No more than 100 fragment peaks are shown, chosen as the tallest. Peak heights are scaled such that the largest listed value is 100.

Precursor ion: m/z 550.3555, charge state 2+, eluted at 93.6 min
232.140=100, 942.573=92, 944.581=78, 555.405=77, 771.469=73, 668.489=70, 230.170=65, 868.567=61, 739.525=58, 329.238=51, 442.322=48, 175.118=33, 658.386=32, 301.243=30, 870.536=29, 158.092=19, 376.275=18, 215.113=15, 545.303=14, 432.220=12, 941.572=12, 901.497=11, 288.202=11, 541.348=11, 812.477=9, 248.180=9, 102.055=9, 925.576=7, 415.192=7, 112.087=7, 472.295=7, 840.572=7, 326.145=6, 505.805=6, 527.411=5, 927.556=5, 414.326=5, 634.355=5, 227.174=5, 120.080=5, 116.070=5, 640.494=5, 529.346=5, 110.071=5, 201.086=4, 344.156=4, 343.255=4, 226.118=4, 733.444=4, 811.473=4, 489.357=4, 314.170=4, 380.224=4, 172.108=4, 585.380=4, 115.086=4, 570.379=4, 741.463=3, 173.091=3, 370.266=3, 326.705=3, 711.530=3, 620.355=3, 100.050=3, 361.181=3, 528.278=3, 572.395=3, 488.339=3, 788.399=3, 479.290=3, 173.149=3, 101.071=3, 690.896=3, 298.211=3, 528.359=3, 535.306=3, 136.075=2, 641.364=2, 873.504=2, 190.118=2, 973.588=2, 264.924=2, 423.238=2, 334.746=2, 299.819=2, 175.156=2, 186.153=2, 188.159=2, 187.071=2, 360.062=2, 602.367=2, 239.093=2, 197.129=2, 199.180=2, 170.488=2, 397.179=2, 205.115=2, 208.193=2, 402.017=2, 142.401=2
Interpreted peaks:
m/z 102.055: Imm-E
m/z 112.087: Imm-R-NH3
m/z 158.092: y1-NH3
m/z 173.091: internal-AE-CO
m/z 175.118: y1
m/z 187.071: internal-EG
m/z 199.180: internal-IL-CO
m/z 201.086: internal-AE
m/z 215.113: y2-NH3
m/z 227.174: internal-IL
m/z 230.170: intact tag
m/z 232.140: y2
m/z 298.211: internal-LLA
m/z 301.243: a1
m/z 314.170: internal-LAE
m/z 329.238: b1
m/z 344.156: y3-NH3
m/z 361.181: y3
m/z 414.326: a2
m/z 415.192: y4-NH3
m/z 432.220: y4
m/z 442.322: b2
m/z 527.411: a3
m/z 528.278: y5-NH3
m/z 541.348: p-H2O++
m/z 545.303: y5
m/z 555.405: b3
m/z 640.494: a4
m/z 641.364: y6-NH3
m/z 658.386: y6
m/z 668.489: b4
m/z 711.530: a5
m/z 739.525: b5
m/z 771.469: y7
m/z 840.572: a6
m/z 868.567: b6
Assignment: [+229.1629]-VILLAEGR
Conf.: very high
Close rivals: none
Molecular formula: C47[13C]4H91N12[15N]O13
Monoisotopic mass: 1098.6964 Da
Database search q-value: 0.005
Protein: S-adenosyl-L-homocysteine hydrolase NAD binding domain-containing protein (AHCY, A0ABI7Z0G6)
Position in protein: 344-351
Order taken from the database: none

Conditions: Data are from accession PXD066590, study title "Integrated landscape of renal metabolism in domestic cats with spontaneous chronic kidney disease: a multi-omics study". Taxon: Felis catus. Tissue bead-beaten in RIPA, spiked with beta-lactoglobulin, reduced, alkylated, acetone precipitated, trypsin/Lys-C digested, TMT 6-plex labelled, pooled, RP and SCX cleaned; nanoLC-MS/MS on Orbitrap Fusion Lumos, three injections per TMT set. Experimental condition: material: kidney cortex. Proteins were digested with trypsin. Mass spectrometer used: Orbitrap Fusion Lumos.